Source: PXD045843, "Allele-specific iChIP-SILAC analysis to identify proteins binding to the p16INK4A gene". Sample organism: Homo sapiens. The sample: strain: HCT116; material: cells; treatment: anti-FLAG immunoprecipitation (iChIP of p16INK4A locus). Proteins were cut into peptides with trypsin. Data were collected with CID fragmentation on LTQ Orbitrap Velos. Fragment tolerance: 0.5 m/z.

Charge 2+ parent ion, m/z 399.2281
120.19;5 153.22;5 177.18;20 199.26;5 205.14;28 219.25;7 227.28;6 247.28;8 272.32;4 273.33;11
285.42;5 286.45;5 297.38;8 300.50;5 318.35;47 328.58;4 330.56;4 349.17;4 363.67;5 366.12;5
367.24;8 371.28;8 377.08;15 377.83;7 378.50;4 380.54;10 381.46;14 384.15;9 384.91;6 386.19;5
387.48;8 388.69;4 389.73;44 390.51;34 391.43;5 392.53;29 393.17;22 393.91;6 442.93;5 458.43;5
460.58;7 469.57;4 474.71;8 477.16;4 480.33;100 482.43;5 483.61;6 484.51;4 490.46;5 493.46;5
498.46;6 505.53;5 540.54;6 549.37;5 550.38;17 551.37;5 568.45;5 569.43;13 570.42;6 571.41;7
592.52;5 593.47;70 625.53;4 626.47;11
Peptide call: GFLPETK(+6.02) - fair
Peak labels: 120.19 Imm-F, 153.22 y1, 177.18 a2, 205.14 b2, 297.38 y5++, 318.35 b3, 389.73 p-H2O++, 480.33 y4, 593.47 y5